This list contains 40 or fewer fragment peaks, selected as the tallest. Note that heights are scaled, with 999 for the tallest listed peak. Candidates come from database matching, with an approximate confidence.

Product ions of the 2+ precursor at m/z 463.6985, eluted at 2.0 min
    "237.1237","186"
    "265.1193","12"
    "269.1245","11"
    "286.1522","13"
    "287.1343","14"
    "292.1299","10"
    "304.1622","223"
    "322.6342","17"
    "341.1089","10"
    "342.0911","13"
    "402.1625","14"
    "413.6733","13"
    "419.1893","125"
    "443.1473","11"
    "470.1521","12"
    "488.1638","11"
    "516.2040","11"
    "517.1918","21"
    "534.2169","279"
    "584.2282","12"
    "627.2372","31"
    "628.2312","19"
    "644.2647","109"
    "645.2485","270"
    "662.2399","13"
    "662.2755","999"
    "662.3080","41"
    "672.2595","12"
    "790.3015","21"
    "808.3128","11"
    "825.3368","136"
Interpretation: TYQDDER (near certain)
PTMs: none; Chemical formula: C37H55N11O17; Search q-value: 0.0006; Observed mass: 925.382 Da
Labelled peaks: 304.1622 -> y_2, 419.1893 -> y_3, 534.2169 -> y_4, 662.2755 -> y_5, 825.3368 -> y_6, 265.1193 -> b_2, 286.1522 -> y_2-H2O, 287.1343 -> y_2-NH3, 402.1625 -> y_3-NH3, 516.2040 -> y_4-H2O, 517.1918 -> y_4-NH3, 644.2647 -> y_5-H2O, 645.2485 -> y_5-NH3, 322.6342 -> y_5-H2O(2+), 808.3128 -> y_6-NH3, 237.1237 -> a_2, 292.1299 -> int(YQ), 488.1638 -> int(QDDE)

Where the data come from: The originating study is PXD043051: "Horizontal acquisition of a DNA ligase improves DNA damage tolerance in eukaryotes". The analysed material came from Adineta vaga. Sample details: material: whole animal soluble protein extract. Proteolytic enzyme: trypsin. Mass spectrometer used: timsTOF Pro.